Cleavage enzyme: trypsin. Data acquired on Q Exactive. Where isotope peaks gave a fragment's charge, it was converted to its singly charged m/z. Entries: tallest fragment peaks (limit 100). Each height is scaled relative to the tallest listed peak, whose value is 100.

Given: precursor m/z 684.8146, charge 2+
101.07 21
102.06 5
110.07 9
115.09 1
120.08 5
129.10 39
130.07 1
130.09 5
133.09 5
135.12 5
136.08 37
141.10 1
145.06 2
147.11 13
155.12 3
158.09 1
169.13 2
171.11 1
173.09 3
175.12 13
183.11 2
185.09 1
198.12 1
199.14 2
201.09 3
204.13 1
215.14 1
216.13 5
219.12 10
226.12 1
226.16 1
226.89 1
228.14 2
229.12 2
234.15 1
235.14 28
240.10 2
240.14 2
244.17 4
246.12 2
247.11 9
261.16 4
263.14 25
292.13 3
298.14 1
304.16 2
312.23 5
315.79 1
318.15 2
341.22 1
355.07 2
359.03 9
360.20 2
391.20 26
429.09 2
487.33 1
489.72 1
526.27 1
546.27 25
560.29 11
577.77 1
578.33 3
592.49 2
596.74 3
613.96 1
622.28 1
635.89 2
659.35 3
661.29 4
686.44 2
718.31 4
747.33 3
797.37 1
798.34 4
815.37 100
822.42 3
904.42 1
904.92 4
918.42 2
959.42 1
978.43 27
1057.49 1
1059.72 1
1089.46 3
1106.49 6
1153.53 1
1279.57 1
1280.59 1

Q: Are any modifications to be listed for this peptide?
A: No modification to report.

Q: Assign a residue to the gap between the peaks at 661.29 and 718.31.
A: For a gap of 57.02, the match is glycine (G), with residue mass 57.02.

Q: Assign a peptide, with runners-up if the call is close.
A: YVQYPGDGEANR
Confidence: 99%
Competing matches: none

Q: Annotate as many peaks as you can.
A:
101.07: immonium Q
102.06: immonium E
136.08: immonium Y
158.09: y1-NH3
173.09: EA-CO internal
175.12: y1
201.09: EA internal
228.14: VQ internal
235.14: a2
263.14: b2
292.13: QY internal
360.20: y3
391.20: b3
489.72: y9++
546.27: y5
661.29: y6
718.31: y7
797.37: y8-H2O
798.34: y8-NH3
815.37: y8
978.43: y9
1089.46: y10-NH3
1106.49: y10

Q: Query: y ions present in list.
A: y1, y3, y5, y6, y7, y8, y9 and y10.

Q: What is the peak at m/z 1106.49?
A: The peak at m/z 1106.49 is y10: the last 10 residues (QYPGDGEANR), charge 1+.

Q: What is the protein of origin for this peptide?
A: RRM domain-containing protein (Tb11.02.0410, Q386M2), residues 370 to 381.

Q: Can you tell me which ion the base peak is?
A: The ion at m/z 815.37 is y8, corresponding to the last 8 residues (PGDGEANR), charge 1+.